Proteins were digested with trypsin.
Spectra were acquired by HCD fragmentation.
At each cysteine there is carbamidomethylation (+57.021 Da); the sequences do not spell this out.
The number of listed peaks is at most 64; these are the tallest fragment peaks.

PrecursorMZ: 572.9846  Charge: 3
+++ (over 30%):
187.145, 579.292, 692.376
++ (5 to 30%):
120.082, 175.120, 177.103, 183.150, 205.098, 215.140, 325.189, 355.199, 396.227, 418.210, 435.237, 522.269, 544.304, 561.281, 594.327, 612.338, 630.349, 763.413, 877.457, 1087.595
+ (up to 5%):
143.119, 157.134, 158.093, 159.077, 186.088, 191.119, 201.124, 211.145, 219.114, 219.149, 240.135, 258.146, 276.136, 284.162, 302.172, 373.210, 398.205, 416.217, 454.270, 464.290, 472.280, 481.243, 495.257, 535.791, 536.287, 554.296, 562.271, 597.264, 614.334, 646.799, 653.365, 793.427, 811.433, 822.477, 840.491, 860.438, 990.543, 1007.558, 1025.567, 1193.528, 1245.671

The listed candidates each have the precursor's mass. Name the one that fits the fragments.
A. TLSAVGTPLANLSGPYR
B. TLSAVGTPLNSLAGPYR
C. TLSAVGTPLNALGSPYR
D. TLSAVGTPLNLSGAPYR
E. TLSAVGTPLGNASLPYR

TLSAVGTPLNALGSPYR, option C. Totals of matched b and y ions: 16 for A, 14 for B, 18 for C, 14 for D and 13 for E.

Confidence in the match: 0.99
Peak annotations: y1 (175.120) | y3 (435.237) | y4 (522.269) | y5 (579.292) | y6 (692.376) | y7 (763.413) | y8 (877.457) | y9 (990.543) | y10 (1087.595) | y10^2 (544.304) | y12 (1245.671) | b2 (215.140) | b3 (302.172) | b4 (373.210) | b5 (472.280) | b7 (630.349) | b9 (840.491) | b11 (1025.567) | y1-NH3 (158.093) | y3-NH3 (418.210) | y5-H2O (561.281) | y5-NH3 (562.271) | y8-NH3 (860.438) | y10-NH3^2 (535.791) | y12-H2O^2 (614.334) | b3-H2O (284.162) | b4-H2O (355.199) | b5-H2O (454.270) | b7-H2O (612.338) | b9-H2O (822.477) | b11-H2O (1007.558) | a2 (187.145) | internal SA (159.077) | internal PL-CO (183.150) | internal NA (186.088) | internal LS (201.124) | internal PL (211.145) | internal SAV-H2O (240.135) | internal SAV (258.146) | internal PLN (325.189) | internal PLNA (396.227)